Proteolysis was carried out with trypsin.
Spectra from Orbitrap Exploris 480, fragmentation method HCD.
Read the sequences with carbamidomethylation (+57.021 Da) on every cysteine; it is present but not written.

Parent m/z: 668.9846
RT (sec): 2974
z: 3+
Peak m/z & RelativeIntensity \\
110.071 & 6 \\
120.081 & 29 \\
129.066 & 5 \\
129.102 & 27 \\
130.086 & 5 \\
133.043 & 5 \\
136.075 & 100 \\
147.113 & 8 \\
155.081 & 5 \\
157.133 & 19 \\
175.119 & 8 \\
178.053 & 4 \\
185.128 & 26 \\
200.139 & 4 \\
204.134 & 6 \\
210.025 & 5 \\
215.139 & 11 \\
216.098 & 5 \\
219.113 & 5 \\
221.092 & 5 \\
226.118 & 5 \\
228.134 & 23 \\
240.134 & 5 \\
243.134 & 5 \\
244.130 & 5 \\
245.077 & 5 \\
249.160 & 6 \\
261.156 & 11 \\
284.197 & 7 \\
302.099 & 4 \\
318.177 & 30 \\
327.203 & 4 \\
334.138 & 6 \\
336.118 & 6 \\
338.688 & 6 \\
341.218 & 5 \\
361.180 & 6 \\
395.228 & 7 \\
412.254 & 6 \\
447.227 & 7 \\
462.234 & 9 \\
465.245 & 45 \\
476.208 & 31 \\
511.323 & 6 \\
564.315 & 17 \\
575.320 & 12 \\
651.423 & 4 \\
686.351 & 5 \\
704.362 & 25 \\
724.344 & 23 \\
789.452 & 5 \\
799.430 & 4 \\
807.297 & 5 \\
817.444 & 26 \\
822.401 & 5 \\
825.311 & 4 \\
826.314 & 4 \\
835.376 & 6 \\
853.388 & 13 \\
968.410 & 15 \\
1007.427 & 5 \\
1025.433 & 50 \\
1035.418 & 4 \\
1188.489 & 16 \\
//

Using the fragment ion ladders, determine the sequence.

Precursor m/z 668.9846 at 3+ works out to 2003.932 Da neutral mass.

The y series goes from the C-terminus, and its starting value is water plus a proton (19.018):
y1 147.113: +128.095 = K
y2 204.134: +57.021 = G
y3 261.156: +57.022 = G
y4 318.177: +57.021 = G
y5 465.245: +147.068 = F
y6 564.315: +99.070 = V
y7 724.344: +160.029 = C(+57.02)
y8 853.388: +129.044 = E
y9 968.410: +115.022 = D
y10 1025.433: +57.023 = G
y11 1188.489: +163.056 = Y
Remaining mass between the last y ion and MH+: 816.45 = residues left unassigned

b ladder (N-terminus first), start = proton (1.007):
b2 243.134: +242.127 = a mass that would fit E + L/I, or K + N
b(n) 704.362: +461.228 = residues left unassigned
b(n) 817.444: +113.082 = L/I

These steps get as far as [gap 242.127][gap 461.228]LYGDECVFGGGK, leaving the gaps open. Leu and Ile weigh the same, so both are written L.

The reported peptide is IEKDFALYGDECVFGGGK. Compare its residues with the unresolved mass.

Gap 242.127 -> IE (242.127)
Gap 461.228 -> KDFA (461.227)
The whole peptide comes to 2003.930 Da, against 2003.932 measured.

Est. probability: 99%
Peaks accounted for: immonium F (120.081) | y1-H2O (129.102) | y1-NH3 (130.086) | immonium C(cam) (133.043) | immonium Y (136.075) | y1 (147.113) | int AL-CO (157.133) | int AL (185.128) | y2 (204.134) | a2 (215.139) | int FA (219.113) | int YG (221.092) | b2 (243.134) | y3-NH3 (244.130) | int DE (245.077) | y3 (261.156) | int GDE (302.099) | y4 (318.177) | int DFA (334.138) | int YGD (336.118) | int DFAL (447.227) | int KDFA (462.234) | y5 (465.245) | y6 (564.315) | b6-H2O (686.351) | b6 (704.362) | y7 (724.344) | a7 (789.452) | b7-H2O (799.430) | b7 (817.444) | y8-H2O (835.376) | y8 (853.388) | y9 (968.410) | y10-H2O (1007.427) | y10 (1025.433) | y11 (1188.489)